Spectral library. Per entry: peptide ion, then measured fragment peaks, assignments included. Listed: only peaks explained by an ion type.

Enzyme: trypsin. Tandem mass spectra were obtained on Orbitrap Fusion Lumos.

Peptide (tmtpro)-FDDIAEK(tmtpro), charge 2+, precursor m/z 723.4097
-----
305.214 [245] <cleaved tag>
424.288 [134] <a1>
451.320 [563] <y1>
452.283 [214] <b1>
567.309 [365] <b2>
580.362 [282] <y2>
651.399 [458] <y3>
682.336 [1000] <b3>
714.404 [72] <parent-H2O++>
764.484 [372] <y4>
767.421 [45] <a4>
795.420 [450] <b4>
838.462 [34] <a5>
862.476 [26] <y5-NH3>
866.457 [366] <b5>
879.510 [210] <y5>
967.503 [63] <a6>
994.537 [187] <y6>
995.500 [376] <b6>
-----
How sure: secure, 99%

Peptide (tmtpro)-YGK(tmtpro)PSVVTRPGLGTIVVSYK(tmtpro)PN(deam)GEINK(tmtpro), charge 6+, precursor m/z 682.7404
-----
270.108 [60] <int PN(deam)G>
305.214 [366] <cleaved tag>
399.151 [214] <int PN(deam)GE>
451.320 [659] <y1>
468.277 [51] <b1>
479.305 [246] <b3++>
538.799 [586] <y7++>
565.362 [582] <y2>
674.738 [678] <b14+++>
712.433 [1000] <b15+++>
745.455 [866] <b16+++>
807.490 [207] <y4>
864.512 [132] <y5>
879.999 [151] <y10++>
929.530 [102] <y11++>
979.540 [99] <y6>
1011.606 [141] <b14++>
1068.141 [112] <b15++>
1076.590 [405] <y7>
1117.672 [90] <b16++>
1210.726 [79] <b18++>
-----
How sure: secure, 98%

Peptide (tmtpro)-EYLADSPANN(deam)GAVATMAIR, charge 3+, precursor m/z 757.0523
-----
283.140 [169] <int PAN>
305.215 [140] <cleaved tag>
359.239 [90] <y3>
398.167 [85] <int PANN(deam)>
434.256 [409] <b1>
490.280 [90] <y4>
569.324 [110] <a2>
591.327 [215] <y5>
597.319 [728] <b2>
635.315 [158] <y13-NH3++>
643.828 [108] <y13++>
662.363 [732] <y6>
682.406 [121] <a3>
710.403 [1000] <b3>
761.428 [464] <y7>
781.440 [484] <b4>
832.471 [416] <y8>
889.490 [774] <y9>
896.467 [992] <b5>
955.502 [153] <a6>
965.483 [438] <b6-H2O>
983.501 [863] <b6>
1004.516 [746] <y10>
1100.550 [96] <y11-H2O>
1101.534 [256] <y11-NH3>
1118.557 [604] <y11>
1151.583 [109] <b8>
1189.597 [295] <y12>
1269.616 [117] <y13-NH3>
1286.655 [206] <y13>
-----
How sure: secure, 99%

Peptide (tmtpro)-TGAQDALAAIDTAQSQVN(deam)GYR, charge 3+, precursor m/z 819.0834
-----
175.118 [86] <y1>
185.128 [49] <int AL>
217.081 [37] <int DT>
229.117 [23] <int ID>
244.092 [112] <int QD>
256.165 [45] <int ALA>
300.154 [37] <int DAL>
338.182 [47] <y2>
395.202 [756] <y3>
406.261 [86] <b1>
463.283 [118] <b2>
493.202 [74] <y4-NH3>
510.229 [462] <y4>
534.319 [351] <b3>
609.297 [174] <y5>
662.377 [125] <b4>
720.330 [23] <y6-NH3>
737.355 [96] <y6>
777.404 [482] <b5>
807.363 [24] <y7-NH3>
824.387 [295] <y7>
848.441 [1000] <b6>
933.531 [29] <a7>
934.432 [40] <y8-H2O>
935.421 [80] <y8-NH3>
952.445 [223] <y8>
961.525 [249] <b7>
1023.481 [210] <y9>
1032.561 [215] <b8>
1103.599 [226] <b9>
1124.529 [218] <y10>
1216.689 [39] <b10>
1221.546 [63] <y11-H2O>
1222.539 [76] <y11-NH3>
1239.556 [388] <y11>
1331.709 [36] <b11>
1334.629 [23] <y12-H2O>
1335.627 [38] <y12-H2O iso1>
1352.638 [141] <y12>
1405.666 [24] <y13-H2O>
1423.675 [111] <y13>
1424.677 [112] <y13 iso1>
1476.710 [24] <y14-H2O>
1494.711 [75] <y14>
-----
How sure: secure, 99%